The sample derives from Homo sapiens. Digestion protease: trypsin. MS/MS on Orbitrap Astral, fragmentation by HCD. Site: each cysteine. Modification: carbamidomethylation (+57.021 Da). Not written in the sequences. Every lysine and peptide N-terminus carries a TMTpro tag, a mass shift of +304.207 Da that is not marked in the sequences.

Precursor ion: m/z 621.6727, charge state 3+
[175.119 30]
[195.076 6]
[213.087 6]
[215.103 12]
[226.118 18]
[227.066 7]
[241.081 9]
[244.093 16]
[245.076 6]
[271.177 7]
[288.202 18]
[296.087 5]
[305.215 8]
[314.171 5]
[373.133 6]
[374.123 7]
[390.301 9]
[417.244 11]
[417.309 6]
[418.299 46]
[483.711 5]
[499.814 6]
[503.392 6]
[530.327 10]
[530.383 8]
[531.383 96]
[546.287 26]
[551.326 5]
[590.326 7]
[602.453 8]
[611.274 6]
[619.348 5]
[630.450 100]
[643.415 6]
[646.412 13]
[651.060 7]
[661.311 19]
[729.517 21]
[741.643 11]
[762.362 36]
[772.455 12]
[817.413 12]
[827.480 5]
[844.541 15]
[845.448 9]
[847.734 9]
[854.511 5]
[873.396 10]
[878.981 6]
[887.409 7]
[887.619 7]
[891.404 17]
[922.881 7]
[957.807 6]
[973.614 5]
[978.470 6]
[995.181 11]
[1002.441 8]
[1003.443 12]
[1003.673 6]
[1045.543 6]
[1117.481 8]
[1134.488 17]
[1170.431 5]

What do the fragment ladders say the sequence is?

The precursor ion (m/z 621.6727, charge 3+) has a neutral mass of 1861.996 Da.

y series from the C-terminal end, starting value H2O + H+ (19.018):
y1 175.119: +156.101 = R
y2 288.202: +113.083 = L/I
y3 417.244: +129.042 = E
y4 546.287: +129.043 = E
y5 661.311: +115.024 = D
y6 762.362: +101.051 = T
y7 891.404: +129.042 = E
y9 1134.488: +243.084 = a gap that could be D + Q, or E + N, or G + W
Spacing between the final y ion and MH+: 728.52 = an unassigned stretch

b series from the N-terminal end, starting value H+ (1.007):
b1 418.299: +417.292 = L/I with the terminal +304.21
b2 531.383: +113.084 = L/I
b3 630.450: +99.067 = V
b4 729.517: +99.067 = V
b5 844.541: +115.024 = D

Across the two ladders, b 844.541 to the complement of y 891.404: 128.07 = Q

LLVVDQETDEELR, calculated mass 1861.996 Da, is the peptide that was matched. The mass differences alone cannot distinguish L from I.

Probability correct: 0.99
Matched peaks:
ion	m/z
y1	175.119
y2	288.202
y3	417.244
y4	546.287
y5	661.311
y6	762.362
y7	891.404
y9	1134.488
b1	418.299
b2	531.383
b3	630.450
b4	729.517
b5	844.541
y2-NH3	271.177
y7-H2O	873.396
y8-NH3	1002.441
a1	390.301
a2	503.392
a3	602.453
internal VD	215.103
internal DE-H2O	227.066
internal DQ	244.093
internal DE	245.076
internal VVD	314.171
internal DQE	373.133
cleaved tag	305.215